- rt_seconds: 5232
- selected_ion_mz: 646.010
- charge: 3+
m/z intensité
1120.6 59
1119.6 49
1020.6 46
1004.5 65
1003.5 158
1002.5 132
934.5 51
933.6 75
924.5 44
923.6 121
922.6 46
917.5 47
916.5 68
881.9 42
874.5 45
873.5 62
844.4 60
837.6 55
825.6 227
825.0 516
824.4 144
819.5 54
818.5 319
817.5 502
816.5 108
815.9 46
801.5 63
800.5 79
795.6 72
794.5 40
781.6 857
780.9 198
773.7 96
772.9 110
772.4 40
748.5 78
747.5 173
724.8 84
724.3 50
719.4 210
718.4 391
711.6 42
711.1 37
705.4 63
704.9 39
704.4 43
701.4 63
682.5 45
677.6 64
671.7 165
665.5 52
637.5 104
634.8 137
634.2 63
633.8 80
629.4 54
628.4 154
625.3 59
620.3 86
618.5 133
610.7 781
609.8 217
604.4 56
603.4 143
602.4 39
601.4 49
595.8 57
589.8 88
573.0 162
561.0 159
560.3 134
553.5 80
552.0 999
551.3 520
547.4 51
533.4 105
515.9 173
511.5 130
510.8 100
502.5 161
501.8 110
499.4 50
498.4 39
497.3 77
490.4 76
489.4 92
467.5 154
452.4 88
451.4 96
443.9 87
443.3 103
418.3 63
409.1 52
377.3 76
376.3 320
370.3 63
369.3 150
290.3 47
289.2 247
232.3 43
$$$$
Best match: (+304.21)-IAEEWSVVDNLSGGR
Confidence: firm
Theoretical neutral mass: 1935.0022 Da; Explained intensity: 37%; Bond coverage: 11 of 14; From protein: Non-ribosomal peptide synthetase (KY5_0910, A0A291Q341); Residues: 93-107; Order not fixed by the main ion series: A2-E3, N10-L11, G14-R15
Peak assignments: 232.3 y2; 289.2 y3; 376.3 y4; 603.4 y6; 718.4 y7; 817.5 y8; 916.5 y9; 1003.5 y10; 502.5 y10²⁺; 418.3 b1; 618.5 b3; 747.5 b4; 933.6 b5; 1020.6 b6; 1119.6 b7; 560.3 b7²⁺; 609.8 b8²⁺; 780.9 b11²⁺; 824.4 b12²⁺; 1002.5 b6-H2O; 551.3 b7-H2O²⁺; 489.4 y5 or b2; 724.8 y13²⁺ or b10²⁺; 377.3 y4 M+1; 604.4 y6 M+1; 719.4 y7 M+1; 748.5 b4 M+1; 818.5 y8 M+1; 917.5 y9 M+1; 934.5 b5 M+1; 1004.5 y10 M+1

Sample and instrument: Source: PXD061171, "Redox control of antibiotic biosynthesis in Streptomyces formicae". Sample organism: Streptomyces formicae. Recorded for this sample: material: whole-cell biomass; medium: SFM agar; time: 5 days growth. The proteins had been digested by trypsin. Instrument: Orbitrap Eclipse (fragmentation by CID). Expect fragment mass errors of up to 0.5 m/z.